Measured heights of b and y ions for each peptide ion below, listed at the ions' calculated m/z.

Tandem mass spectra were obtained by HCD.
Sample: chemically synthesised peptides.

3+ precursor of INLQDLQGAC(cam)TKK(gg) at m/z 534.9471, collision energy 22
228.134:519 <b_2>
261.156:100 <y_1>
325.668:140 <y_4²⁺>
341.218:140 <b_3>
361.187:110 <y_5²⁺>
389.251:50 <y_2>
389.697:270 <y_6²⁺>
453.727:210 <y_7²⁺>
469.277:90 <b_4>
490.298:180 <y_3>
510.269:240 <y_8²⁺>
567.782:240 <y_9²⁺>
584.304:360 <b_5>
631.812:330 <y_10²⁺>
650.329:559 <y_4>
671.843:20 <b_12²⁺>
688.354:999 <y_11²⁺>
697.388:180 <b_6>
721.366:150 <y_5>
745.375:729 <y_12²⁺>
778.388:839 <y_6>
825.446:60 <b_7>
882.468:140 <b_8>
906.446:90 <y_7>
953.505:40 <b_9>
1019.530:20 <y_8>
1134.557:40 <y_9>

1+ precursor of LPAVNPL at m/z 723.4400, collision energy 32
211.144:290 <b_2>
229.155:879 <y_2>
282.181:669 <b_3>
343.198:400 <y_3>
381.250:340 <b_4>
442.266:40 <y_4>
495.293:999 <b_5>
592.345:40 <b_6>
610.356:210 <y_6>

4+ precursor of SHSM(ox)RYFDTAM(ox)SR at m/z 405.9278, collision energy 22
175.119:30 <y_1>
205.097:80 <y_3²⁺>
225.098:140 <b_2>
240.615:50 <y_4²⁺>
262.151:310 <y_2>
291.139:20 <y_5²⁺>
308.137:20 <b_5²⁺>
347.480:20 <b_8³⁺>
389.669:50 <b_6²⁺>
409.186:999 <y_3>
463.203:130 <b_7²⁺>
480.223:130 <y_4>
520.716:619 <b_8²⁺>
571.240:759 <b_9²⁺>
581.271:20 <y_5>
606.759:150 <b_10²⁺>

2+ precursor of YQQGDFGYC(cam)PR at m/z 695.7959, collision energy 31
175.119:170 <y_1>
272.172:310 <y_2>
292.129:440 <b_2>
432.202:160 <y_3>
652.287:280 <y_5>
799.356:559 <y_6>
914.383:120 <y_7>
971.404:629 <y_8>
1099.463:999 <y_9>

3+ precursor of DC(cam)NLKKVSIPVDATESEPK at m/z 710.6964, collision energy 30
147.113:50 <y_1>
187.108:20 <y_3²⁺>
244.166:330 <y_2>
276.065:350 <b_2>
429.729:20 <b_7²⁺>
460.240:100 <y_4>
473.245:80 <b_8²⁺>
529.787:50 <b_9²⁺>
536.761:799 <y_10²⁺>
578.313:20 <b_10²⁺>
589.283:80 <y_5>
593.304:30 <y_11²⁺>
690.330:120 <y_6>
759.382:90 <b_6>
761.368:200 <y_7>
858.450:130 <b_7>
876.395:719 <y_8>
945.482:180 <b_8>
975.463:240 <y_9>
1058.566:320 <b_9>
1072.516:999 <y_10>
1272.632:30 <y_12>

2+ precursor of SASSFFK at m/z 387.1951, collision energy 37
147.113:609 <y_1>
159.076:569 <b_2>
246.108:40 <b_3>
294.181:999 <y_2>
441.250:180 <y_3>
528.282:120 <y_4>
615.314:170 <y_5>
686.351:30 <y_6>

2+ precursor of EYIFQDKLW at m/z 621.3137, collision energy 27
205.097:430 <y_1>
293.113:869 <b_2>
406.197:160 <b_3>
418.719:190 <y_6²⁺>
446.276:130 <y_3>
561.303:370 <y_4>
689.362:430 <y_5>
836.430:999 <y_6>
949.514:410 <y_7>
1037.530:290 <b_8>